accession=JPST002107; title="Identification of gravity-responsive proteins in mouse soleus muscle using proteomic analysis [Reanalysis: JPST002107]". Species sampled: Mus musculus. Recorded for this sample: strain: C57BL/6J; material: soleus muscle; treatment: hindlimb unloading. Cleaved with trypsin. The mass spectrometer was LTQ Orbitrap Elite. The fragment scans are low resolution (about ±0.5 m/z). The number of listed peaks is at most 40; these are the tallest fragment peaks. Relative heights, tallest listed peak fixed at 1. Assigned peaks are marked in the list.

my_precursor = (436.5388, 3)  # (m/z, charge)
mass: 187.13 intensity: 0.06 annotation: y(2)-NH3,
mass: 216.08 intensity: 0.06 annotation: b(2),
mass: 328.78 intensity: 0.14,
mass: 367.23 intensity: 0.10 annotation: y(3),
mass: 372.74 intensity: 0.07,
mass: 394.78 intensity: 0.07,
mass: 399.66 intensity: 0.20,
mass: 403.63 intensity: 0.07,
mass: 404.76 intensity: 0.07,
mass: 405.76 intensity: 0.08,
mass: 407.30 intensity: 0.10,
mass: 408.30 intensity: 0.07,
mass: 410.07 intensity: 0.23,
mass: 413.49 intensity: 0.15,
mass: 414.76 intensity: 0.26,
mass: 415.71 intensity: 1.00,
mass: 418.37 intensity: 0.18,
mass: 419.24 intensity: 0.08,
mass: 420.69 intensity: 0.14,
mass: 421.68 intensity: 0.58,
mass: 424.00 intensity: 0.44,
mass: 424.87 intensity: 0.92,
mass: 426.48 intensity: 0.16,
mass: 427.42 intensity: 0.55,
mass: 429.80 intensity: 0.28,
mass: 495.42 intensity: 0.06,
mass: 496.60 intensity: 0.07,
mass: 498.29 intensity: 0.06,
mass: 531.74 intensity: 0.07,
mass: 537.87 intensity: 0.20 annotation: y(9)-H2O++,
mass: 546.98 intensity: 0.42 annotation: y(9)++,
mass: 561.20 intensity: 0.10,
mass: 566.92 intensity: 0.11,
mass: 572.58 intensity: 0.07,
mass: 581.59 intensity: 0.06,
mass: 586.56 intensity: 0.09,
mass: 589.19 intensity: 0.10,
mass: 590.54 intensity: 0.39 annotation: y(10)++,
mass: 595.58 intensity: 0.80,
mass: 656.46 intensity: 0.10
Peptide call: (+57.02)-ASTHETWAYGK, probability 80%
Measured neutral mass: 1306.595 Da